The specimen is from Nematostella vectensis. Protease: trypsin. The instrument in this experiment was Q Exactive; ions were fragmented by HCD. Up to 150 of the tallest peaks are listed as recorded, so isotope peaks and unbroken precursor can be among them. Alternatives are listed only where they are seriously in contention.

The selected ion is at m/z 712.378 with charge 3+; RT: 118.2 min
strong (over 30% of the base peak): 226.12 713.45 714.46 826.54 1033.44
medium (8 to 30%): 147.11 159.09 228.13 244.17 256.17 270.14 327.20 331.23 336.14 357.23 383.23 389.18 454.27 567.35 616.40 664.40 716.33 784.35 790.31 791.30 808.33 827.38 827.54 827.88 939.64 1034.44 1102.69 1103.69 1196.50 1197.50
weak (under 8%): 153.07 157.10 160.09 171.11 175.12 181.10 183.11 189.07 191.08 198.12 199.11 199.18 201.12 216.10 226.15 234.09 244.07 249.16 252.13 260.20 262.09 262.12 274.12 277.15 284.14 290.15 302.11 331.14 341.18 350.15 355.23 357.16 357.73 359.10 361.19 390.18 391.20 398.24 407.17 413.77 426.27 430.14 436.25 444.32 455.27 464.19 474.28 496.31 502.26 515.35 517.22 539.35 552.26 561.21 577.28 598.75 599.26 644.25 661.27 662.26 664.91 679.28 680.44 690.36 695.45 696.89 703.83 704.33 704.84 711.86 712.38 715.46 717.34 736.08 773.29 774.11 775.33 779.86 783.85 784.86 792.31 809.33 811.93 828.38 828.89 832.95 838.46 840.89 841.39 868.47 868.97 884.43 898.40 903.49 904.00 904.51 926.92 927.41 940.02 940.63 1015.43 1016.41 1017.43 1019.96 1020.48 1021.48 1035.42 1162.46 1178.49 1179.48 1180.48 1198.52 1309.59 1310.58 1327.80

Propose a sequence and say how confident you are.
  MGFAGNTEPQYILPTAIAIK - 99%

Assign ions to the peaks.
826.54,y8
1033.44,b10
454.27,PTAIA internal
357.23,y7++
791.30,b8-NH3
1196.50,b11
827.54,y8 13C
808.33,b8
567.35,PTAIAI internal
1034.44,b10 13C
1102.69,y10
383.23,LPTA internal
790.31,b8-H2O
389.18,PQY internal
270.14,PTA internal
1197.50,b11 13C
331.23,y3
1103.69,y10 13C
256.17,AIA internal
616.40,y6
336.14,b3
664.40,y12++
147.11,y1
357.73,y7++ 13C
1179.48,b11-NH3
792.31,b8-NH3 13C
252.13,PTA-H2O internal
809.33,b8 13C
1016.41,b10-NH3
189.07,b2
1327.80,y12
455.27,PTAIA internal 13C
661.27,b7-H2O
1309.59,b12
444.32,y4
662.26,b7-NH3
1178.49,b11-H2O
260.20,y2
502.26,PQYI internal
413.77,y8++
679.28,b7
515.35,y5
1180.48,b11-NH3 13C
695.45,y7-H2O
407.17,b4
1310.58,b12 13C
561.21,b6-NH3
464.19,b5
664.91,y12++ 13C
390.18,PQY internal 13C
1015.43,b10-H2O